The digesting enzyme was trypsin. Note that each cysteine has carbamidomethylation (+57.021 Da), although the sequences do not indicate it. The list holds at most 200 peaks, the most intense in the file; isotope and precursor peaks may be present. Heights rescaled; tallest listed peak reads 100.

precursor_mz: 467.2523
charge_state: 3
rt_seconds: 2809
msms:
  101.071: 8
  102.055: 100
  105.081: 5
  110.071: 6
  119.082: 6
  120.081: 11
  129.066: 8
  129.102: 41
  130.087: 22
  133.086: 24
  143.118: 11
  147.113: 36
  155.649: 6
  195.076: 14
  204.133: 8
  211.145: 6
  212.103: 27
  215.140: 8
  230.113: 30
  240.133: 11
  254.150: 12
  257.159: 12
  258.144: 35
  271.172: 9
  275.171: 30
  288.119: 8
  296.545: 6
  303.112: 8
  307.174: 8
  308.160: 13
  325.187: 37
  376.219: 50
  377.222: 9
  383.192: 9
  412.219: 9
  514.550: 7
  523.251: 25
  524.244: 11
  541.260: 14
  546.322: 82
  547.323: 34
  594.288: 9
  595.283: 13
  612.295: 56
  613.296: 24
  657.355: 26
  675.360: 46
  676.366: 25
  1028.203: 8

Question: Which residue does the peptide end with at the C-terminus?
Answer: Residue: lysine (K).

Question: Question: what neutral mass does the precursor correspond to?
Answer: Neutral mass: 1398.735 Da; formula: (m/z − 1.00728) × 3.

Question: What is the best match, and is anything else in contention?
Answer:
1. NPLSEALEGLTQK - near certain

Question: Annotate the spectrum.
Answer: 147.11: y1; 275.17: y2; 376.22: y3; 546.32: y5; 675.36: y6; 212.10: b2; 325.19: b3; 412.22: b4; 541.26: b5; 612.30: b6; 129.10: y1-H2O; 130.09: y1-NH3; 257.16: y2-H2O; 258.14: y2-NH3; 657.36: y6-H2O; 195.08: b2-NH3; 307.17: b3-H2O; 308.16: b3-NH3; 523.25: b5-H2O; 594.29: b6-H2O; 211.15: internal-PL; 215.14: internal-LT; 230.11: internal-TQ; 288.12: internal-SEA; 101.07: Q immonium; 102.06: E immonium; 377.22: y3 M+1; 547.32: y5 M+1; 613.30: b6 M+1; 676.37: y6 M+1

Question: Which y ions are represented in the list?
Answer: y1, y2, y3, y5 and y6.

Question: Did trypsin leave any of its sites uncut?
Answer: Zero.

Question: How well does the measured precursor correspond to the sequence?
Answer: A theoretical m/z of 467.2524 puts the error at -0.3 ppm.

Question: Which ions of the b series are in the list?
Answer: b2, b3, b4, b5 and b6.